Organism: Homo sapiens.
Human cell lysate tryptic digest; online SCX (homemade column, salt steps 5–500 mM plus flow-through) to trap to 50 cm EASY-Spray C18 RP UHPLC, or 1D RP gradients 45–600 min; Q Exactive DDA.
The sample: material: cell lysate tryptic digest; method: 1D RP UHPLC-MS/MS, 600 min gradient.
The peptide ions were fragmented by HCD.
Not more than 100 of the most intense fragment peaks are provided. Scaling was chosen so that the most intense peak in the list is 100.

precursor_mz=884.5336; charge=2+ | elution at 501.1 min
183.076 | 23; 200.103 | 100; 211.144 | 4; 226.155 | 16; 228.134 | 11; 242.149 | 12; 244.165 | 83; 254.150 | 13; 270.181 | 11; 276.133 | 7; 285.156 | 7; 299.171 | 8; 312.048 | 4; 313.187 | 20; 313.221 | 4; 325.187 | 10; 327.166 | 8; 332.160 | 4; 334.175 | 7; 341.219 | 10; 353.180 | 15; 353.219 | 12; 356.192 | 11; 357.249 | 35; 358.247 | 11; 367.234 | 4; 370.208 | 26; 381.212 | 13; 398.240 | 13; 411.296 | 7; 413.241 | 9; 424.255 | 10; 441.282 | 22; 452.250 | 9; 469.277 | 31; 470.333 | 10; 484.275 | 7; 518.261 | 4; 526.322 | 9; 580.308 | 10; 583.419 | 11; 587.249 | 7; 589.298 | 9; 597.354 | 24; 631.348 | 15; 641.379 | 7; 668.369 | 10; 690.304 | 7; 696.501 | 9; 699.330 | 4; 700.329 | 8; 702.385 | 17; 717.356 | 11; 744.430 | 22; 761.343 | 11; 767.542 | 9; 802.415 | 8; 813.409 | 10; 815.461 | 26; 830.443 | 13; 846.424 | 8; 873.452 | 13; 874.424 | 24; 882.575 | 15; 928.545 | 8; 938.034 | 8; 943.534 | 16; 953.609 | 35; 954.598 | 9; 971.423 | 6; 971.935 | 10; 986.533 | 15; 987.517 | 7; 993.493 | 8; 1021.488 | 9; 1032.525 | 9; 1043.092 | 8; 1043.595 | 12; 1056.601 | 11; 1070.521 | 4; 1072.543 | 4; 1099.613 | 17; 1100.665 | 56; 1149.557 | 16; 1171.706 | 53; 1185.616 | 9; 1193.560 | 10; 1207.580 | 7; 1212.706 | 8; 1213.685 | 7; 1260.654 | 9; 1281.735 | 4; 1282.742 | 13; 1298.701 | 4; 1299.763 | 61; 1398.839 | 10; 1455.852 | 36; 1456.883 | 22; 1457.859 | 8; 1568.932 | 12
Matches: none found
Measured neutral mass: 1767.053 Da